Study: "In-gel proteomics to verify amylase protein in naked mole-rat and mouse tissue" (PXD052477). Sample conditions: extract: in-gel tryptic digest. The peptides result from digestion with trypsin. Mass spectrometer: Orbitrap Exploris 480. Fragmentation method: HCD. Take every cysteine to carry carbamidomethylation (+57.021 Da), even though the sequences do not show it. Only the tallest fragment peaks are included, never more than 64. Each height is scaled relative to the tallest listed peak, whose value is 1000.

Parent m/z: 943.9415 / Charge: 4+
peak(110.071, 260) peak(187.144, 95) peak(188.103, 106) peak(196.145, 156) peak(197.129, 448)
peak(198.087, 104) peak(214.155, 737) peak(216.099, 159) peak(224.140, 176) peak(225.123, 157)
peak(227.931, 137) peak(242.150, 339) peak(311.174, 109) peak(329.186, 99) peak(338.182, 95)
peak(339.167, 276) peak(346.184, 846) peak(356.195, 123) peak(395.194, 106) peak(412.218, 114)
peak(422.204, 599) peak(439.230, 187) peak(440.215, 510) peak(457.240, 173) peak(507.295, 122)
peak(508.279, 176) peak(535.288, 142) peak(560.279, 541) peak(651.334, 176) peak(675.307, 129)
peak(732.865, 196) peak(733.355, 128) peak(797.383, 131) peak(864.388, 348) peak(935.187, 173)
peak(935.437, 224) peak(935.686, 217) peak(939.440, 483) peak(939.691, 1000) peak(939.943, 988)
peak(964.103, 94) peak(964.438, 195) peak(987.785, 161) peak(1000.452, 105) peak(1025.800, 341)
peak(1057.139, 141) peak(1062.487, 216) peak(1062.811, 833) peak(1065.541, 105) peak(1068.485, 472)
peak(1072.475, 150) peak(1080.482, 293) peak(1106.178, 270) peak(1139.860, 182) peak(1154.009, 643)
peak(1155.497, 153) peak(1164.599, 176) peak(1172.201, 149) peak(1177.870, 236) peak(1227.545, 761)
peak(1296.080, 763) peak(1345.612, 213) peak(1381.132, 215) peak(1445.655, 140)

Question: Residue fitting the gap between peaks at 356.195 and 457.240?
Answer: Delta = 101.045; match: threonine (T) (residue mass 101.048).

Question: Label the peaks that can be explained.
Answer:
346.18	y3
560.28	y5
675.31	y6
732.87	y13²⁺
797.38	y14²⁺
1000.45	y17²⁺
1080.48	y18²⁺
1154.01	y19²⁺
1227.55	y20²⁺
1296.08	y21²⁺
864.39	y21³⁺
1345.61	y22²⁺
1381.13	y23²⁺
1445.66	y24²⁺
964.10	y24³⁺
987.79	y25³⁺
1025.80	y26³⁺
1068.49	y27³⁺
1106.18	y28³⁺
1139.86	y29³⁺
1177.87	y30³⁺
242.15	b2
356.20	b3
457.24	b4
224.14	b2-H2O
225.12	b2-NH3
338.18	b3-H2O
339.17	b3-NH3
439.23	b4-H2O
440.22	b4-NH3
1065.54	b10-H2O
1164.60	b11-H2O
651.33	b12-H2O²⁺
935.44	b16-H2O²⁺
214.16	a2
939.44	precursor-H2O⁴⁺
939.69	precursor-NH3⁴⁺
188.10	int(NT-CO)
198.09	int(NT-H2O)
216.10	int(NT)
311.17	int(LNT-H2O)
329.19	int(LNT)
110.07	immonium H
939.94	precursor-NH3⁴⁺+i
964.44	y24³⁺+i

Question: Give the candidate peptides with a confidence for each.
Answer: QLNTIQNAEAVHFFCNYEESRGNYLVDVDGNR (confidence 0.99)

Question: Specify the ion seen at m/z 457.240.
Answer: The ion at m/z 457.240 is b4, corresponding to the first 4 residues (QLNT), charge 1+.

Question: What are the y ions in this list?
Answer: y3, y5, y6, y13, y14, y17, y18, y19, y20, y21, y22, y23, y24, y25, y26, y27, y28, y29 and y30.

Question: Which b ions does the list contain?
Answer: b2, b3 and b4.